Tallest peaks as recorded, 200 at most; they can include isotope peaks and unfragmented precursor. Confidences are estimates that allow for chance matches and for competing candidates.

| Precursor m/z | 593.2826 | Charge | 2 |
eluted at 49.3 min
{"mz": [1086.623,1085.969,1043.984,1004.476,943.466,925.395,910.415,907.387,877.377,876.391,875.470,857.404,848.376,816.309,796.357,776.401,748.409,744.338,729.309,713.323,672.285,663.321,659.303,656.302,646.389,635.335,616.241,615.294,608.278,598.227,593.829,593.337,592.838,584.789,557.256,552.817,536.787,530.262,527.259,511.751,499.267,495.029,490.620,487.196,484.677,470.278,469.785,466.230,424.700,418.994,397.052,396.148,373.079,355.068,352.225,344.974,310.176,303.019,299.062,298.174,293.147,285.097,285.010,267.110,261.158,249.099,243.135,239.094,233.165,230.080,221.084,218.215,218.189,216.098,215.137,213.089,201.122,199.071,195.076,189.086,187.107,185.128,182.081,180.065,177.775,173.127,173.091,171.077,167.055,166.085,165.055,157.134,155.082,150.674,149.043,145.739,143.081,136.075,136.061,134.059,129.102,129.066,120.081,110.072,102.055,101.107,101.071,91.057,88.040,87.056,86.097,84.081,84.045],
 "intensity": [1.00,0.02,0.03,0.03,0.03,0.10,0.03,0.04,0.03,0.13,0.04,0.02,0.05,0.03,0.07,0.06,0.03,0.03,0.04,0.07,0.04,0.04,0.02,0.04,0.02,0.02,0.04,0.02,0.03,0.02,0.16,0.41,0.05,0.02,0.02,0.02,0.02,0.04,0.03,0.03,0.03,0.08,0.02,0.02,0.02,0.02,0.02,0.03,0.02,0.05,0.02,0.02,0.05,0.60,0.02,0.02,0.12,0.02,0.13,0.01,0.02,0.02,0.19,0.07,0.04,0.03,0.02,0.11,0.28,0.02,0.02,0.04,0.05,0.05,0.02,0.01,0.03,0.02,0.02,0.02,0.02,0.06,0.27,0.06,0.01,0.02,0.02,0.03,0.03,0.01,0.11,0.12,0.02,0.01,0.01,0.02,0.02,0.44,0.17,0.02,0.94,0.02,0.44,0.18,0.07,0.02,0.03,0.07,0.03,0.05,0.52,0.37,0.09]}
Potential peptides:
1) FLEHEGYKY: 99%
Modifications: none
Molecular formula: C57H76N12O16
Monoisotopic mass: 1184.5502 Da
Intensity explained: 36%
From protein: Chromodomain-helicase-DNA-binding protein 4 (CHD4, Q14839)
Residues: 1085-1093
Protein's organism: Homo sapiens
Explained peaks: {"182.081": "y1", "310.176": "y2", "530.262": "y4", "659.303": "y5", "796.357": "y6", "925.395": "y7", "261.158": "b2", "527.259": "b4", "656.302": "b5", "713.323": "b6", "876.391": "b7", "1004.476": "b8", "293.147": "y2-NH3", "907.387": "y7-H2O", "233.165": "a2", "499.267": "a4", "396.148": "internal-EHE", "487.196": "internal-HEGY", "84.045": "imm E-H2O", "84.081": "imm K-NH3", "86.097": "imm L/I", "101.107": "imm K", "102.055": "imm E", "110.072": "imm H", "120.081": "imm F", "136.075": "imm Y"}

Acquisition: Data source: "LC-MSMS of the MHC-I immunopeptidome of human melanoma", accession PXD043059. Species of origin: Homo sapiens. Recorded for this sample: extract: MHC class I immunoprecipitated peptides. The peptides were analyzed without enzymatic digestion. The peptides were measured on orbitrap.